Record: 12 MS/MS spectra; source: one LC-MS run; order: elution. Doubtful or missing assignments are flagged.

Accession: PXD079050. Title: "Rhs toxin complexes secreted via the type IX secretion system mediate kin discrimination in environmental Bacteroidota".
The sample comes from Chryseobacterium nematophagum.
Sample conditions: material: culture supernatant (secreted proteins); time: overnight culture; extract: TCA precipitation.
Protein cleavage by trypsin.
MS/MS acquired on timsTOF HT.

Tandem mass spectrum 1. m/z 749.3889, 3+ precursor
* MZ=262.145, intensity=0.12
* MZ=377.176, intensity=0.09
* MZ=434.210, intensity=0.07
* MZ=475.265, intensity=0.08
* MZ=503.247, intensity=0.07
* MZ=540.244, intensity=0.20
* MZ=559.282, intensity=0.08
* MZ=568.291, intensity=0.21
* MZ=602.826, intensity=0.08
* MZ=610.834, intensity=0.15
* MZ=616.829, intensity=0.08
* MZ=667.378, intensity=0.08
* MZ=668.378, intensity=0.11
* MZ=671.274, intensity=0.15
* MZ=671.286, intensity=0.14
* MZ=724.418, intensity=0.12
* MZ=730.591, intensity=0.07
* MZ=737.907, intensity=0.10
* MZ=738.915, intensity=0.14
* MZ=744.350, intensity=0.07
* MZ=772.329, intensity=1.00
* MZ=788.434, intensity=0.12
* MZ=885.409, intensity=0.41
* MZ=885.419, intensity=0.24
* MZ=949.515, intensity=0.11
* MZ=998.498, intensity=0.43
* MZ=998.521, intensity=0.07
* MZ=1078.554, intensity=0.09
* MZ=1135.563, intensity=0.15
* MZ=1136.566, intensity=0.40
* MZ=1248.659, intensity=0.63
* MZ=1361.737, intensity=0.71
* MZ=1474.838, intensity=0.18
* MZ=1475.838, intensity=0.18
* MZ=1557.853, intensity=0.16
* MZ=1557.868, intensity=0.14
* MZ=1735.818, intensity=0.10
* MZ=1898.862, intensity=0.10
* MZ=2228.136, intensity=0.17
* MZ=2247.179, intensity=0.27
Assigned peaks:
y3: 377.176
y7-18^2: 434.210
b8^2: 475.265
y4: 540.244
b10-18^2: 559.282
b10^2: 568.291
y5: 671.286
b13^2: 737.907
y6: 772.329
b14^2: 788.434
y7: 885.409
b8: 949.515
y8: 998.498
b9: 1078.554
b10: 1135.563
b11: 1248.659
b12: 1361.737
b13: 1474.838
b13+i: 1475.838
b14-18: 1557.868
Proposed sequence: IHNKDLDIEGLLLTMYDSR, 0.99

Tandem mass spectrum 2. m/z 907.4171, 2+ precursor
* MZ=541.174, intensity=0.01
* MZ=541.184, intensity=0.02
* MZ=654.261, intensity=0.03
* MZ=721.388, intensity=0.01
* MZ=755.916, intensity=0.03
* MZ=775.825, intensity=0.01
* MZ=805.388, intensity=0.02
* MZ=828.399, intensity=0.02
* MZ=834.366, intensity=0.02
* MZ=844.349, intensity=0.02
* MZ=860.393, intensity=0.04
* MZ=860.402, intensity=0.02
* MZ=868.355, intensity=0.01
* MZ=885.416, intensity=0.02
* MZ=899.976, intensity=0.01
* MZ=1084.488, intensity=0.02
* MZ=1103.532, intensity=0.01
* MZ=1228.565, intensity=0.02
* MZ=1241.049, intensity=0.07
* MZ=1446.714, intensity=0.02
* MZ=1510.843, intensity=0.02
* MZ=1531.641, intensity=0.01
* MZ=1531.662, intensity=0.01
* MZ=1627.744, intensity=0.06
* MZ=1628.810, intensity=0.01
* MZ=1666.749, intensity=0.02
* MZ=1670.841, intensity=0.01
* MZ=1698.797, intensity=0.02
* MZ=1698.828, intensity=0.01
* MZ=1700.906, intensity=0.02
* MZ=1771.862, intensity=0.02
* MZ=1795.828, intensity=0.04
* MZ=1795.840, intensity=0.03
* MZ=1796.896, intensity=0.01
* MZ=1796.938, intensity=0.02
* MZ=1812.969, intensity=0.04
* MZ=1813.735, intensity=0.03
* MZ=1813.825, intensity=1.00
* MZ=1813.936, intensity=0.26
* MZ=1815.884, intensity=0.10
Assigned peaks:
b5: 541.184
b6: 654.261
b15-18^2: 775.825
y15-18^2: 805.388
b16^2: 834.366
y10: 1103.532
y15: 1627.744
y16: 1698.797
precursor: 1813.825
Proposed sequence: DAHGC[Carbamidomethyl]IGSAGYTYSQVK, 0.90

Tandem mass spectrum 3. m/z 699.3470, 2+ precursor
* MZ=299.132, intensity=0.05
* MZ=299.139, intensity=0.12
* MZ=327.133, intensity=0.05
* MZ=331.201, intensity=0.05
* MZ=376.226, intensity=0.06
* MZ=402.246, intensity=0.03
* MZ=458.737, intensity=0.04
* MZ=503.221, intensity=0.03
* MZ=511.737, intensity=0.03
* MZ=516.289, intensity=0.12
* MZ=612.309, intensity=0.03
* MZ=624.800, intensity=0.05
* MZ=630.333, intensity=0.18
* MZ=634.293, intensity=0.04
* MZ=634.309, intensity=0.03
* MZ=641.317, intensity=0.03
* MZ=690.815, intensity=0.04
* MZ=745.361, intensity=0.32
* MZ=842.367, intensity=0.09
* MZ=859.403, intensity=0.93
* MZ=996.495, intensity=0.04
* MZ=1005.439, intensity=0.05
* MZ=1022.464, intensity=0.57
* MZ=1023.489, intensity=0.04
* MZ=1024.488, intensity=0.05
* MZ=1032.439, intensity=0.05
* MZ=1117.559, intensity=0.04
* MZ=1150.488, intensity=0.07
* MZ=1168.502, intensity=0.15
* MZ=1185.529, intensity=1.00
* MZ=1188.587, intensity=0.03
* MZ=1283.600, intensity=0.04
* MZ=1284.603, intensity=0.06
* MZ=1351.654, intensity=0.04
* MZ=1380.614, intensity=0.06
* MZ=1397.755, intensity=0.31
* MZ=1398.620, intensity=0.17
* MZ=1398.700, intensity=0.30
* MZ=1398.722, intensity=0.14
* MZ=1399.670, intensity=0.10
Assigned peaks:
int(YY-28): 299.139
int(YY): 327.133
b3: 376.226
y3: 402.246
y8-17^2: 503.221
y8^2: 511.737
y4: 516.289
y5: 630.333
y10-17^2: 634.293
y6: 745.361
y7: 859.403
y8-17: 1005.439
y8: 1022.464
y9-17: 1168.502
y9: 1185.529
y10: 1284.603
Proposed sequence: LVYYNDNNNLR, 0.99

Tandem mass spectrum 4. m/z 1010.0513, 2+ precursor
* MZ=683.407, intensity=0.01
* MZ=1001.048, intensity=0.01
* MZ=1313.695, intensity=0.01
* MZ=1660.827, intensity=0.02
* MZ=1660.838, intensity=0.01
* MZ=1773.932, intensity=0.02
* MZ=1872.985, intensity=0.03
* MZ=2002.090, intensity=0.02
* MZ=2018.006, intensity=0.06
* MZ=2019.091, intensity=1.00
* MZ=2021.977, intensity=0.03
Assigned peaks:
b7: 683.407
precursor-18^2: 1001.048
b15: 1660.838
b16: 1773.932
b17: 1872.985
precursor: 2019.091
Proposed sequence: KIAIAADHAGYEYKEIVK, 0.60

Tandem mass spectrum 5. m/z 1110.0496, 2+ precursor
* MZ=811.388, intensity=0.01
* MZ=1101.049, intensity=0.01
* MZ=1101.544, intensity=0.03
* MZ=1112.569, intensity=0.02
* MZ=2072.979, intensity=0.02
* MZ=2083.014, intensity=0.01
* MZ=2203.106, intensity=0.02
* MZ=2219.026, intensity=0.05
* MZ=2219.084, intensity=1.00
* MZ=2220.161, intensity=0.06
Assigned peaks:
y6: 811.388
precursor-18^2: 1101.049
precursor-17^2: 1101.544
b18: 2072.979
precursor: 2219.084
Proposed sequence: HTLGTDVTQDQLVYEEKDK, 0.60

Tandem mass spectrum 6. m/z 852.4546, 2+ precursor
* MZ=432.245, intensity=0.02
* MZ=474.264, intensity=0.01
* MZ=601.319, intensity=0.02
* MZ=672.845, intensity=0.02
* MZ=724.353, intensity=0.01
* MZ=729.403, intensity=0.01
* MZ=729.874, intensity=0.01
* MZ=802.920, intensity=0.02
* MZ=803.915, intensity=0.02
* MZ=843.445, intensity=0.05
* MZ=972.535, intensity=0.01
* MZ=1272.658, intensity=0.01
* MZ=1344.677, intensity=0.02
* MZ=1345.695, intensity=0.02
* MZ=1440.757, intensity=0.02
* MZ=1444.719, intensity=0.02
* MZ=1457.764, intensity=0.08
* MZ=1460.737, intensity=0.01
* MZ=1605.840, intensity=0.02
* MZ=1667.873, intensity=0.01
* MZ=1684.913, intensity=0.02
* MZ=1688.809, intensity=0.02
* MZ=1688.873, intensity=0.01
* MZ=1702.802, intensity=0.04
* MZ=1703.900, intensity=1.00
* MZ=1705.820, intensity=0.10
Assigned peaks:
y4: 432.245
b4: 474.264
b10^2: 601.319
y12^2: 672.845
y14^2: 802.920
precursor-18^2: 843.445
y9: 972.535
b11: 1272.658
y12: 1344.677
y13-17: 1440.757
b13: 1444.719
y13: 1457.764
precursor: 1703.900
Proposed sequence: VFLNEEKNNLAGDIK, 0.99

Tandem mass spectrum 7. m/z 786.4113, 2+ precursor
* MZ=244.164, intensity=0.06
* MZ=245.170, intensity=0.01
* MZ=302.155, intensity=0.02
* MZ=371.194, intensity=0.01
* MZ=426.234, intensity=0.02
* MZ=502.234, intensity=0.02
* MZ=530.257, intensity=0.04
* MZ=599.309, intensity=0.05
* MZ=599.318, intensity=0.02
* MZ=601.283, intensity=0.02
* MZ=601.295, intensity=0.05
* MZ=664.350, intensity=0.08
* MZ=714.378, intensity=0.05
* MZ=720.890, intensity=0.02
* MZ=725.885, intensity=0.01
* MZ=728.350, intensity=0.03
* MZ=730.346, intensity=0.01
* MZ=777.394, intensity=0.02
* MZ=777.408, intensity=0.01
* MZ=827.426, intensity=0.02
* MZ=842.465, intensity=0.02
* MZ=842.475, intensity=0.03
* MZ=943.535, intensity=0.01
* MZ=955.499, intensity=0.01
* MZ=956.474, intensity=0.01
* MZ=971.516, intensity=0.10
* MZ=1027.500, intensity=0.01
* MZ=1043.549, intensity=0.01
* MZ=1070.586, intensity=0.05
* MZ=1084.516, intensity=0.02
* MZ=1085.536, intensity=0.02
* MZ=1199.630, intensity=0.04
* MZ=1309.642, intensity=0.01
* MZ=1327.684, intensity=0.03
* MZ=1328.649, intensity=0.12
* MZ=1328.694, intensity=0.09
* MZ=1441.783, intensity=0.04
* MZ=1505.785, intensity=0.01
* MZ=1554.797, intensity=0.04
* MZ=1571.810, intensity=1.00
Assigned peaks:
y2: 244.164
b3: 302.155
int(LGAE): 371.194
b5: 502.234
y5: 530.257
b6: 601.295
y13^2: 664.350
y7: 714.378
y14^2: 720.890
b7: 730.346
precursor-18^2: 777.408
y8: 842.475
a9: 943.535
b9: 971.516
y10: 1070.586
y11: 1199.630
y13: 1327.684
b13: 1328.649
precursor: 1571.810
Proposed sequence: MLGAEVEKLAGNDPK, 0.99

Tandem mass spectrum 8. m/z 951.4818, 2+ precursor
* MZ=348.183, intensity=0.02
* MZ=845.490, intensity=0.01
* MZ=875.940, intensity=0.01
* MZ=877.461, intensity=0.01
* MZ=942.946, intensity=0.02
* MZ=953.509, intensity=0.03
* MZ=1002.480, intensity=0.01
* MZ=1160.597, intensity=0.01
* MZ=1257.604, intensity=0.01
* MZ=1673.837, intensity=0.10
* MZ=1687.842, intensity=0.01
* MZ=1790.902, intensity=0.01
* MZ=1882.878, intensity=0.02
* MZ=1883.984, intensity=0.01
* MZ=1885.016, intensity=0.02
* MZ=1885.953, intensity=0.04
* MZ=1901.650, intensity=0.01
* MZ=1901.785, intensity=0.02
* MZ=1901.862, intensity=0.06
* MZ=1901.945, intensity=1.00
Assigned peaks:
y4: 348.183
y8: 845.490
precursor-17^2: 942.946
y11: 1160.597
y16: 1673.837
precursor: 1901.945
Proposed sequence: IDSPISEEADRIIDGSGK, 0.60

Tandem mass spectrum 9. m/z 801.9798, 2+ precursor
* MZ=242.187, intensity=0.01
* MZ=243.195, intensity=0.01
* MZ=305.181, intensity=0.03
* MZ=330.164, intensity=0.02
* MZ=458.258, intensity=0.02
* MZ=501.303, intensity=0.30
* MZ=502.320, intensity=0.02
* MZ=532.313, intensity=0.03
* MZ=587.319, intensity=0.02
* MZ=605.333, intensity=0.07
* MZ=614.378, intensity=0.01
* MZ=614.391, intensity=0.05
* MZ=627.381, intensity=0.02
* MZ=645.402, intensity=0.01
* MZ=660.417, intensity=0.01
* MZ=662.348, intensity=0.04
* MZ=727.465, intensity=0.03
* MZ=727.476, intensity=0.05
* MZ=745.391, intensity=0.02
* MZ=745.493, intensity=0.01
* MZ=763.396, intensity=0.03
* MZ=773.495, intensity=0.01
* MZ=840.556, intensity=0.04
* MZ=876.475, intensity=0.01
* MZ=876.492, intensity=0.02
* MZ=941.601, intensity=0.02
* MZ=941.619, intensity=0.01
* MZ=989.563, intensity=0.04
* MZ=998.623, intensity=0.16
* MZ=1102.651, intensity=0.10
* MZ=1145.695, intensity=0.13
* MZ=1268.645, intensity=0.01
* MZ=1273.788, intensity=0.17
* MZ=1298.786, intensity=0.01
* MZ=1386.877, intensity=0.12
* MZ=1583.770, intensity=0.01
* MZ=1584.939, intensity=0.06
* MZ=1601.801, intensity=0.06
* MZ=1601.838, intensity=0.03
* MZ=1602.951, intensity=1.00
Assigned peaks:
int(LK): 242.187
y3: 305.181
b3: 330.164
b4: 458.258
y5: 501.303
b5-18: 587.319
b5: 605.333
y6: 614.391
b6: 662.348
y7: 727.476
b7-18: 745.391
b7: 763.396
y8: 840.556
b8: 876.475
y9: 941.601
b9: 989.563
y10: 998.623
b10: 1102.651
y11: 1145.695
y12: 1273.788
b12: 1298.786
y13: 1386.877
precursor: 1602.951
Proposed sequence: SELKFGTLLIPVSAK, 0.99

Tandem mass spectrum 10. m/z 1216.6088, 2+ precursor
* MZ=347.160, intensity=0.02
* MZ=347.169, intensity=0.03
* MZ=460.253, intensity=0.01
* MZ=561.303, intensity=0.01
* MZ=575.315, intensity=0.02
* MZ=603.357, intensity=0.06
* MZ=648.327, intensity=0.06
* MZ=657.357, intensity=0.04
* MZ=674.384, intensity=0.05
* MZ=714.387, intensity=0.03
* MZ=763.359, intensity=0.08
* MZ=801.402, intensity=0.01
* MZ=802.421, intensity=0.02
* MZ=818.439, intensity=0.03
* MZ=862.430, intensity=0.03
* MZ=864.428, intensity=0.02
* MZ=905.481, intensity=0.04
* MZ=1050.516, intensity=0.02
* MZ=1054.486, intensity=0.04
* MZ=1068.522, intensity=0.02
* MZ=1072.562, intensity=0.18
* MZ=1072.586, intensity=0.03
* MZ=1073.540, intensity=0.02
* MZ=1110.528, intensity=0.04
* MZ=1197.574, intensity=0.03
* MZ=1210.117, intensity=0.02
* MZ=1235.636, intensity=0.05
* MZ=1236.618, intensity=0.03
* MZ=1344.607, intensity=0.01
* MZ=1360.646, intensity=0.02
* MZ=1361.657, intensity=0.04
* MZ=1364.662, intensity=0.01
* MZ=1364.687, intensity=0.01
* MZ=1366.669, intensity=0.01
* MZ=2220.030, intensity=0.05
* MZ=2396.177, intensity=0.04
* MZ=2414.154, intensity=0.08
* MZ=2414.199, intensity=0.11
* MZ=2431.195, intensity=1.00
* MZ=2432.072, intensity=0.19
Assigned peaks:
y3: 347.169
y4: 460.253
y5: 561.303
b5: 603.357
y6: 648.327
b6-17: 657.357
b6: 674.384
b7-17: 714.387
y7: 763.359
b8-17: 801.402
b8: 818.439
y8: 862.430
b9: 905.481
b10-18: 1050.516
b10: 1068.522
y10: 1072.562
y20^2: 1110.528
b11: 1197.574
y11: 1235.636
b12: 1360.646
b12+i: 1361.657
y12: 1364.662
y20: 2220.030
Proposed sequence: VILNYAGSSYEYPIVDSTIGDR, 0.99

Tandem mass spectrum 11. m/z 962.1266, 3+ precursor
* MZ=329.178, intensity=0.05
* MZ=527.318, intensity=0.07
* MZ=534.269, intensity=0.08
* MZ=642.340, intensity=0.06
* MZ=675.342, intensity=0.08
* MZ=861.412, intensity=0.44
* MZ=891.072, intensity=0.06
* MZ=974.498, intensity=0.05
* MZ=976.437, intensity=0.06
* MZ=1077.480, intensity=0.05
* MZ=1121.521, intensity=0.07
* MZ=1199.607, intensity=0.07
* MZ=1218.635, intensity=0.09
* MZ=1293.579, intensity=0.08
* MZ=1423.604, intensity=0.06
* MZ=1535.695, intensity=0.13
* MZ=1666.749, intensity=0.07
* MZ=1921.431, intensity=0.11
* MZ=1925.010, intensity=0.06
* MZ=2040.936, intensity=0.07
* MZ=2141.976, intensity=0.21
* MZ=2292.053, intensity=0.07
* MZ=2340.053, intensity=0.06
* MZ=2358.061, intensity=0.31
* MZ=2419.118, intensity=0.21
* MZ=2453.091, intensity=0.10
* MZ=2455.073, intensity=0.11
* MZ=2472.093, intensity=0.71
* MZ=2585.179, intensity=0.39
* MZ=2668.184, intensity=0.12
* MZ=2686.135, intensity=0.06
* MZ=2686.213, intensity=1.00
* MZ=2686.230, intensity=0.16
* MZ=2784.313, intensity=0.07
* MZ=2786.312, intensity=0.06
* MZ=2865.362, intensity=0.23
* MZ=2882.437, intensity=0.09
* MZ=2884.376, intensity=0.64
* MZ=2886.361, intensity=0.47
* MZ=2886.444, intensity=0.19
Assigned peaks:
b5: 527.318
y4: 534.269
b6: 642.340
y7: 861.412
b9-17: 974.498
y8: 976.437
y9: 1077.480
b11: 1218.635
y11: 1293.579
y13: 1535.695
y14: 1666.749
y17: 2040.936
y18: 2141.976
y20-18: 2340.053
y20: 2358.061
y21-17: 2455.073
y21: 2472.093
y22: 2585.179
y23-18: 2668.184
y23: 2686.213
precursor: 2884.376
Proposed sequence: VVTLNDTTFNLMIEDTTDPTEYHSK, 0.99

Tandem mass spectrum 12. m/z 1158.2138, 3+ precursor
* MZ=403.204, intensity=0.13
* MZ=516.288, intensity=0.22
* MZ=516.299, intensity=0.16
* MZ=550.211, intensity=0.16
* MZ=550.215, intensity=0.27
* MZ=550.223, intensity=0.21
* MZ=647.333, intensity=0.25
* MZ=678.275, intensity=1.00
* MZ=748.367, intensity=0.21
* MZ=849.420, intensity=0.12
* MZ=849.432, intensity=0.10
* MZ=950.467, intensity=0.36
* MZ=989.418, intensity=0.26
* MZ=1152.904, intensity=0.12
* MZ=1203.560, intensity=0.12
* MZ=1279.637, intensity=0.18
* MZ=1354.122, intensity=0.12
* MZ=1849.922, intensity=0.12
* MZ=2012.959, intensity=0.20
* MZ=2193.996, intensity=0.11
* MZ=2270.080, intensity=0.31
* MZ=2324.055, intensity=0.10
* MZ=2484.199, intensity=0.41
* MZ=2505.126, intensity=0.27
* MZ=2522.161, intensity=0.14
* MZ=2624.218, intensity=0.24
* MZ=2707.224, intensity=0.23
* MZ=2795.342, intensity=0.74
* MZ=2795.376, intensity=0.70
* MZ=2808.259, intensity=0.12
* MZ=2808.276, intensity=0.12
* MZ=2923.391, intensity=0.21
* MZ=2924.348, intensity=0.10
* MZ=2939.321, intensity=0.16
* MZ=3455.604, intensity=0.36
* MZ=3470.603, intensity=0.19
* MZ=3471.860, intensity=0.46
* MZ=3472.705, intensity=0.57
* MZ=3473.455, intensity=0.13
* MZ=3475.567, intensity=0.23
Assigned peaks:
y3: 403.204
y4: 516.288
b5: 550.215
y5: 647.333
b6: 678.275
y6: 748.367
y7: 849.420
y8: 950.467
b9: 989.418
b11: 1203.560
y11: 1279.637
y16: 1849.922
y17: 2012.959
b19: 2193.996
y19: 2270.080
y21: 2484.199
b22-18: 2505.126
b23: 2624.218
b24-18: 2707.224
y24: 2795.342
b25-18: 2808.276
y25: 2923.391
b26-18: 2939.321
Proposed sequence: DAEAYQPDVTIEQYNQSQIESLTTTMLNNR, 0.45; else DAEAYQPDVTIEQYNQSQIESITTTMLNNR, 0.45